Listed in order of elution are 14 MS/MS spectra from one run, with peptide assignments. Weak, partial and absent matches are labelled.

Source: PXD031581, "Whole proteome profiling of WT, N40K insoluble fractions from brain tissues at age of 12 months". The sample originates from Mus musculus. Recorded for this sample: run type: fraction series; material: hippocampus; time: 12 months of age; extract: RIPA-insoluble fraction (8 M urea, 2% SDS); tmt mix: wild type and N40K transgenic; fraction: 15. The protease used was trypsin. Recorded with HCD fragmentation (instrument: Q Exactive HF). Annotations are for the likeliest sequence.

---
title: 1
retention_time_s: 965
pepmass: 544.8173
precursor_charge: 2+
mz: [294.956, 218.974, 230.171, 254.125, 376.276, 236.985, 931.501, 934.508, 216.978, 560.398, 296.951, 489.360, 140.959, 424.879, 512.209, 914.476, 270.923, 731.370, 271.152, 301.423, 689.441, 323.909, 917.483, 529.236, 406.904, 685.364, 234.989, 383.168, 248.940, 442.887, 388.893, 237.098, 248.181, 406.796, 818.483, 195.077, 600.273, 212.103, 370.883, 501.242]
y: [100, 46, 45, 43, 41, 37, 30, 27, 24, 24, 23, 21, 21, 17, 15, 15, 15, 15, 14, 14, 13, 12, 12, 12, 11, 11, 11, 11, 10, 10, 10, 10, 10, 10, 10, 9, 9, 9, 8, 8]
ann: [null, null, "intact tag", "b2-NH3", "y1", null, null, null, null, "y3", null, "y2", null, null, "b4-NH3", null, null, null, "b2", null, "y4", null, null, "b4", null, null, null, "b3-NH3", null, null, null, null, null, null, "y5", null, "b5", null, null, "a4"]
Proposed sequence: NREEAIK(tmt)
Estimated confidence: 99%
Calculated mass: 1087.6189 Da; Intensity explained: 33%; Protein match: Myosin-9 (Myh9, Q8VDD5); Position in protein: 1632-1638

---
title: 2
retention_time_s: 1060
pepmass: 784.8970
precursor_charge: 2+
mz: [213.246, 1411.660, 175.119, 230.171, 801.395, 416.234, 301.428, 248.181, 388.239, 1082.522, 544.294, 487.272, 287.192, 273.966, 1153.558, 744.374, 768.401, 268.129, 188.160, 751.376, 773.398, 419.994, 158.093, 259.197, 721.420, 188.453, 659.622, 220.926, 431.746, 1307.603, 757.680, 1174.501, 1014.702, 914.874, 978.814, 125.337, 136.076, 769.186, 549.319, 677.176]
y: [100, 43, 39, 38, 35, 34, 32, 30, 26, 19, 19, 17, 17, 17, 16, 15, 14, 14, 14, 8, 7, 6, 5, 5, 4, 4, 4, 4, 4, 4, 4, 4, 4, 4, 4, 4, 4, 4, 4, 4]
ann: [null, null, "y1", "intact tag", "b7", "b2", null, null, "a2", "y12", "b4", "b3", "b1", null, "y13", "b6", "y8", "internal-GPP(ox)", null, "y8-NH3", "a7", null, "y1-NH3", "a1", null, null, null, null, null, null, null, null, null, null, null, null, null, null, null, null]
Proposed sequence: (tmt)-GEAGP(ox)SGPP(ox)GPTGAR
Estimated confidence: 65%
Alternative assignments: something else 35%

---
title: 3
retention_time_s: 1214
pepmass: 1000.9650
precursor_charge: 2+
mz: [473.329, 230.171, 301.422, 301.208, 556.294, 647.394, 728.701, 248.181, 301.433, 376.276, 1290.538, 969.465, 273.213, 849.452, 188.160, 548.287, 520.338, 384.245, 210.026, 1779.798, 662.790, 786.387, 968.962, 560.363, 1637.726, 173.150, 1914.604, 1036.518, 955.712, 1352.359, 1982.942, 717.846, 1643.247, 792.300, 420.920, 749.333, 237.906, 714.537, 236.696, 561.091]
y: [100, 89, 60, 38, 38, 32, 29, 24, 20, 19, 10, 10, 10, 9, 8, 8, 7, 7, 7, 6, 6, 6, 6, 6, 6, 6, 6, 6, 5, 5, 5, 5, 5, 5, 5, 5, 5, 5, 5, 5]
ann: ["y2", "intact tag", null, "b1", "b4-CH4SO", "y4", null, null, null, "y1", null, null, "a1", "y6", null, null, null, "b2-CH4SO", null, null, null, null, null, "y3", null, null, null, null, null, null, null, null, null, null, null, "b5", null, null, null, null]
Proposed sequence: (tmt)-AM(ox)GDEESGESDSSPK(tmt) as its M+1 isotope
Estimated confidence: 99%
Calculated mass: 1998.9094 Da; Intensity explained: 55%; Protein match: Disks large-associated protein 2 (Dlgap2, Q8BJ42); Position in protein: 444-458

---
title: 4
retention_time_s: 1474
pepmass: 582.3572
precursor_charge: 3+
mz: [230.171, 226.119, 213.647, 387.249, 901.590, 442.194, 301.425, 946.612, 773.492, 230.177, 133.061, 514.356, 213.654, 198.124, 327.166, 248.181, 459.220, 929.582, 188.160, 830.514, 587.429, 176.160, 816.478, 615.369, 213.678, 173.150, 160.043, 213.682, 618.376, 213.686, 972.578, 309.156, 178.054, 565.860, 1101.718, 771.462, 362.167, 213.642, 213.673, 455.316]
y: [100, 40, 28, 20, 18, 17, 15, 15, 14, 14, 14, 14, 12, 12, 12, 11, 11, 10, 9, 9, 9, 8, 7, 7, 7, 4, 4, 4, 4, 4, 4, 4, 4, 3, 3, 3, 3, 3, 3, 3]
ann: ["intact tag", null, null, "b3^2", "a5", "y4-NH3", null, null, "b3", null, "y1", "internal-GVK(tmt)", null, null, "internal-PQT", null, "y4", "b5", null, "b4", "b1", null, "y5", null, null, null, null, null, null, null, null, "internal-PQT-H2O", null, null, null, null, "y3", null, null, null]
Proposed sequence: (tmt)-K(tmt)ADGVK(tmt)PQTN
Estimated confidence: 99%
Calculated mass: 1744.0452 Da; Intensity explained: 54%; Protein match: Calcium/calmodulin-dependent protein kinase type II subunit beta (Camk2b, P28652); Position in protein: 348-357; Termini: one end was not made by the enzyme

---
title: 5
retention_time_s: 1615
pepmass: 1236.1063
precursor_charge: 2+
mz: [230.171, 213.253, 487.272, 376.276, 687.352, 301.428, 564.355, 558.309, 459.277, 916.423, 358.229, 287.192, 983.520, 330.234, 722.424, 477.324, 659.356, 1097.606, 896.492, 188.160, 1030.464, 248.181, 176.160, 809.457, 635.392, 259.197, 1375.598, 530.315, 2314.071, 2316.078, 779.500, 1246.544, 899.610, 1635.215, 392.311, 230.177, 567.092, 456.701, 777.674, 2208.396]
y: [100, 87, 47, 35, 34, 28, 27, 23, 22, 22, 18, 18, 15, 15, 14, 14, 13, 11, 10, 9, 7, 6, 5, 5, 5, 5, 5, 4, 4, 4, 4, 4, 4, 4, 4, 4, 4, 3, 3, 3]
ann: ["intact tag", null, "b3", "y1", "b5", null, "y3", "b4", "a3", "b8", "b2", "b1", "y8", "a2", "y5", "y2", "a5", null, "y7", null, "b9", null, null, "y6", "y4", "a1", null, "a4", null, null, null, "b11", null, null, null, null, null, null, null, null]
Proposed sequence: (tmt)-GAEAEGGDNSEQLSSSSASTK(tmt) as its M+1 isotope
Estimated confidence: 95%
Calculated mass: 2469.1873 Da; Intensity explained: 70%; Protein match: IQ motif and SEC7 domain-containing protein 3 (Iqsec3, Q3TES0); Position in protein: 589-609

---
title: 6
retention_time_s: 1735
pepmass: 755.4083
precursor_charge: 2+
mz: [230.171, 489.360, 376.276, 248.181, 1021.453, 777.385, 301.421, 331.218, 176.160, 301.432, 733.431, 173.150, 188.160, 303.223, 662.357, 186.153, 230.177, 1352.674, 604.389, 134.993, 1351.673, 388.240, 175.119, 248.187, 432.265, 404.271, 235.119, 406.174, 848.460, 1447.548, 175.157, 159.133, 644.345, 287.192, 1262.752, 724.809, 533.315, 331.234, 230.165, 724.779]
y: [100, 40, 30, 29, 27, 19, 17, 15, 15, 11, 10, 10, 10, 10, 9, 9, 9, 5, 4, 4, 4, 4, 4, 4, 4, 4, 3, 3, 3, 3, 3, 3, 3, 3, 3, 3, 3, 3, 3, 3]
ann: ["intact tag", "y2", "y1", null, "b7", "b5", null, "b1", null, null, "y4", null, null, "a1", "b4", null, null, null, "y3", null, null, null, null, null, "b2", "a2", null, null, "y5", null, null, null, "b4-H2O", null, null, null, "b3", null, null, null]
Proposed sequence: (tmt)-TTTEDEDLK(tmt)
Estimated confidence: 99%
Calculated mass: 1508.7976 Da; Intensity explained: 63%; Protein match: Calcium/calmodulin-dependent protein kinase type II subunit gamma (Camk2g, Q923T9); Position in protein: 387-395; Termini: one end was not made by the enzyme

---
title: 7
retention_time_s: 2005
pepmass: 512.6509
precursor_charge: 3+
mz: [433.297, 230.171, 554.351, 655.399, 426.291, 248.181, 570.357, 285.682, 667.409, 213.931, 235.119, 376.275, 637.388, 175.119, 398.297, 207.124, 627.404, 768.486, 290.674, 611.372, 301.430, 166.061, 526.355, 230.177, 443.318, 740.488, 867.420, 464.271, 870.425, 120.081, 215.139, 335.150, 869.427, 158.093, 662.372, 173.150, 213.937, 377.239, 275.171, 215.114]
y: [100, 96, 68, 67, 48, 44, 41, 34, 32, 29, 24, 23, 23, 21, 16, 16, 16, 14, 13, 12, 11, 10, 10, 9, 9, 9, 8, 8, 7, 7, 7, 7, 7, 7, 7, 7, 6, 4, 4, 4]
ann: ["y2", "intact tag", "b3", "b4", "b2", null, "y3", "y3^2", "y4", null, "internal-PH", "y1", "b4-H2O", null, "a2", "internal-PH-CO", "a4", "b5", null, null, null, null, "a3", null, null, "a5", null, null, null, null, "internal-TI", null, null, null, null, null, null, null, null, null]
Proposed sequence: (tmt)-PVQTITPHGK(tmt)
Estimated confidence: 99%
Calculated mass: 1534.9237 Da; Intensity explained: 73%; Protein match: Syntaxin-binding protein 5 (Stxbp5, Q8K400); Position in protein: 273-282

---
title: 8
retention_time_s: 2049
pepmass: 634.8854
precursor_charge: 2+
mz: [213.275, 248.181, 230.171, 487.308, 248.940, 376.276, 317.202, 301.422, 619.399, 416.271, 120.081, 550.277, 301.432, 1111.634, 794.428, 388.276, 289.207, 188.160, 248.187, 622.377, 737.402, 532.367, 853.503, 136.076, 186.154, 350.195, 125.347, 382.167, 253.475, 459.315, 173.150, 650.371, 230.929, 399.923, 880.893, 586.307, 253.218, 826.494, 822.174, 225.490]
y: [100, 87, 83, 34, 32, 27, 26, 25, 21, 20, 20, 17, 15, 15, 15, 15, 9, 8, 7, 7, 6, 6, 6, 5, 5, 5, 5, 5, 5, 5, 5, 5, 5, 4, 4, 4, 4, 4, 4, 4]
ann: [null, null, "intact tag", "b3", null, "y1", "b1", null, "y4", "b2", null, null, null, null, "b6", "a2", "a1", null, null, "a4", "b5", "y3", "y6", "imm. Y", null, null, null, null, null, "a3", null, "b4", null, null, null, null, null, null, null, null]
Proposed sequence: (tmt)-SVAYSGVK(tmt)
Estimated confidence: 99%
Calculated mass: 1267.7542 Da; Intensity explained: 43%; Protein match: Plasma membrane calcium-transporting ATPase 1 (Atp2b1, G5E829); Position in protein: 8-15; Termini: one end was not made by the enzyme

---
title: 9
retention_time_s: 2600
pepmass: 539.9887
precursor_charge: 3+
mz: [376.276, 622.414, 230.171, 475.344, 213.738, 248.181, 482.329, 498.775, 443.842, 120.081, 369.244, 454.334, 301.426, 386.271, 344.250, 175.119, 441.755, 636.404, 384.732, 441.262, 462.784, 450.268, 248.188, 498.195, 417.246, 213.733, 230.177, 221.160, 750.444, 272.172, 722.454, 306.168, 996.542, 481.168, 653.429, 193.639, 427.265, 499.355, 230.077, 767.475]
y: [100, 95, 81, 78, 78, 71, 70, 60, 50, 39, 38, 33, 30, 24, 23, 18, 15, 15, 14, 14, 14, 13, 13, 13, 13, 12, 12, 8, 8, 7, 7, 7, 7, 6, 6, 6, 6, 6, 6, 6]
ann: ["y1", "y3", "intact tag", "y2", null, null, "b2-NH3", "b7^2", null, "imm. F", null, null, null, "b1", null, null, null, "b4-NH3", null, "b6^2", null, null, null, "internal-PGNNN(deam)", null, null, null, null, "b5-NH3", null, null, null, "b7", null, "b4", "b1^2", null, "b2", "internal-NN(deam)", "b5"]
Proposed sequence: (tmt)-RIPGNNN(deam)FVK(tmt)
Estimated confidence: 75%
Alternative assignments: (tmt)-RIPGN(deam)NNFVK(tmt) 10%; (tmt)-RIPGNN(deam)NFVK(tmt) 10%
Too few site-determining ions to place the modification firmly.
Protein match: Glycerol kinase (Gk, Q64516); Position in protein: 129-138

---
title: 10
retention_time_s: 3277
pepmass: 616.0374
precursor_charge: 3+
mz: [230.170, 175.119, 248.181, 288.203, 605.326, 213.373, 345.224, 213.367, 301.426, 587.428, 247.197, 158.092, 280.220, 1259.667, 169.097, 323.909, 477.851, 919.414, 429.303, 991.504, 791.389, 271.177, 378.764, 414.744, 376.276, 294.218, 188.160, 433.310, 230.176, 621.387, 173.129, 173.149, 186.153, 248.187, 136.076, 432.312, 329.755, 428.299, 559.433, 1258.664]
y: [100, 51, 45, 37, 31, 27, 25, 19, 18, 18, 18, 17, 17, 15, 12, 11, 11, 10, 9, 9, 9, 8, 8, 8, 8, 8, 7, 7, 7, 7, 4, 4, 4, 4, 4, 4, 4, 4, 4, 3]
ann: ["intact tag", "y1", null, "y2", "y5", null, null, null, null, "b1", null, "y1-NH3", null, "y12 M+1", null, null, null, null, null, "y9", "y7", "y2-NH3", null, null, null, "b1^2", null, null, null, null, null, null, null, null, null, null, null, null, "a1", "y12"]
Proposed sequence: (tmt)-K(tmt)PAVSIADSTELR as its M+1 isotope
Estimated confidence: 99%
Calculated mass: 1844.0773 Da; Intensity explained: 50%; Protein match: Striatin-interacting proteins 2 (Strip2, Q8C9H6); Position in protein: 198-210

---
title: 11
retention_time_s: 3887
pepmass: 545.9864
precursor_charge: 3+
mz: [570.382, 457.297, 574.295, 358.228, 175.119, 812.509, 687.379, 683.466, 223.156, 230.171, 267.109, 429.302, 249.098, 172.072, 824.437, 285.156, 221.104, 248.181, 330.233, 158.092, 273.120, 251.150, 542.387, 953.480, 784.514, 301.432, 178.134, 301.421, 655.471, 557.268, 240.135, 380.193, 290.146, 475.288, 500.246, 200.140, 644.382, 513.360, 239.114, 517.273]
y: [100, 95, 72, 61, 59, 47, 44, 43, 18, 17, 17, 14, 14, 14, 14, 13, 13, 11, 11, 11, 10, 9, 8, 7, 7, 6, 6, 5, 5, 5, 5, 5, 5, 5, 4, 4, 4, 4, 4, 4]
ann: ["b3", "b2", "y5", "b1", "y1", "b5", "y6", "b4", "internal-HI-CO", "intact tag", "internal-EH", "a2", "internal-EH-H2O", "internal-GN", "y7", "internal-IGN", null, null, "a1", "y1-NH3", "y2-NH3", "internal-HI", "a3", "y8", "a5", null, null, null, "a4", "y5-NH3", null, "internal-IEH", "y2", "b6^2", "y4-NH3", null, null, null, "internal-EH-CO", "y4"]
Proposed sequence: (tmt)-QVLIEHIGNLDR
Estimated confidence: 99%
Calculated mass: 1634.9307 Da; Intensity explained: 93%; Termini: one end was not made by the enzyme

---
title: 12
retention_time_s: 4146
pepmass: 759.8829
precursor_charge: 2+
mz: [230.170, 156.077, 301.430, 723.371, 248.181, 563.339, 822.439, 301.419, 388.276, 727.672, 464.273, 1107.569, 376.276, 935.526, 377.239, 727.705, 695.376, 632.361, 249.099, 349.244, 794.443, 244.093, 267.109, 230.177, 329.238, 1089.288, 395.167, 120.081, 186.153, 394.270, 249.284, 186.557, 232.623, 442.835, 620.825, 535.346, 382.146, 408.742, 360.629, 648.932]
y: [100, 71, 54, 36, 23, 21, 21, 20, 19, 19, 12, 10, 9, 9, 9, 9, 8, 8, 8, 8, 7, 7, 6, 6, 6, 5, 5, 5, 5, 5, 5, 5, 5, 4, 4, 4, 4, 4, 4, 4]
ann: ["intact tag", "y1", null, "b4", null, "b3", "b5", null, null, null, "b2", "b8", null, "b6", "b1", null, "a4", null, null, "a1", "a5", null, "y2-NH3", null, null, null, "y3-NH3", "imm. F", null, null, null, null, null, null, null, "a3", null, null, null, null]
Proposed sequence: (tmt)-FSVC(cam)VLGDQQH
Estimated confidence: 99%
Calculated mass: 1517.7500 Da; Intensity explained: 58%; Protein match: Large ribosomal subunit protein uL1 (Rpl10a, P53026); Position in protein: 63-73; Termini: one end was not made by the enzyme

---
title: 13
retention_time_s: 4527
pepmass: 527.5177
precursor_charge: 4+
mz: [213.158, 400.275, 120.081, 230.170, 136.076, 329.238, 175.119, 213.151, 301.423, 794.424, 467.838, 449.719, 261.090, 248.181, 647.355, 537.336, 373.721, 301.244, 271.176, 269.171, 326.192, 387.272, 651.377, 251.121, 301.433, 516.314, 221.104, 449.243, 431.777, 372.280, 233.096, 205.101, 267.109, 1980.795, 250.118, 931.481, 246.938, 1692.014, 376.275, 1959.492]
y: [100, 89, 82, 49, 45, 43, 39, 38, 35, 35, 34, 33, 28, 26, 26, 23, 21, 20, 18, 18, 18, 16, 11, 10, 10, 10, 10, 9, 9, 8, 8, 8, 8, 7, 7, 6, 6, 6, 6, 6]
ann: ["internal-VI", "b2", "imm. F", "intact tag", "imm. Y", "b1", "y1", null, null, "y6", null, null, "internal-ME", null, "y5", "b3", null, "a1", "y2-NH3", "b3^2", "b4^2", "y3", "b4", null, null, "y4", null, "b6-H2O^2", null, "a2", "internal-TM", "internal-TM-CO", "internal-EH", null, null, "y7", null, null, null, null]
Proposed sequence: (tmt)-VAHNYTMEHFMEVIR as its M+1 isotope
Estimated confidence: 99%
Calculated mass: 2105.0389 Da; Intensity explained: 73%; Protein match: Kelch-like 5 (Klhl5, Q6PFE1); Position in protein: 293-307

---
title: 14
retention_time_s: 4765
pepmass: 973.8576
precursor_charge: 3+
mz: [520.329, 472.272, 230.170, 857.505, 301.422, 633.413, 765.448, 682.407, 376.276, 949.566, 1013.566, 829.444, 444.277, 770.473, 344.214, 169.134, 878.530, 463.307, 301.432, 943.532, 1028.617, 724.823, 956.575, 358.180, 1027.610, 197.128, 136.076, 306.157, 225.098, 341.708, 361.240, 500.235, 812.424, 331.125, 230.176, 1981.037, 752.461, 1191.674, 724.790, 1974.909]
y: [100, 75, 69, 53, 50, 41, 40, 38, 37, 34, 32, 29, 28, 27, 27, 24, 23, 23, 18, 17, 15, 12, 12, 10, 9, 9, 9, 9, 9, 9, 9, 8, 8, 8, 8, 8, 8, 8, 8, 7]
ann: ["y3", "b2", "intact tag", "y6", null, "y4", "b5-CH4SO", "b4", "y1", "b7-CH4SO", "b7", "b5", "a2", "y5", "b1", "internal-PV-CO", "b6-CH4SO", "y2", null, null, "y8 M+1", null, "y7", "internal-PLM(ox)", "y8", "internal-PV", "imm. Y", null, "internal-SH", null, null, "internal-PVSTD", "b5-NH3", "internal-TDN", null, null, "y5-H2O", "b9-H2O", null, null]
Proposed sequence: (tmt)-NQPLM(ox)IAPVSTDNTYAVSHLGSK(tmt) as its M+2 isotope
Estimated confidence: 95%
Alternative assignments: (tmt)-NQPLM(ox)IAPVSTDN(deam)TYAVSHLGSK(tmt) as its M+1 isotope 5%
A deamidated peptide is hard to tell from a heavier isotope of the unmodified one.
Calculated mass: 2916.5421 Da; Intensity explained: 84%; Protein match: Protein piccolo (Pclo, Q9QYX7); Position in protein: 3911-3933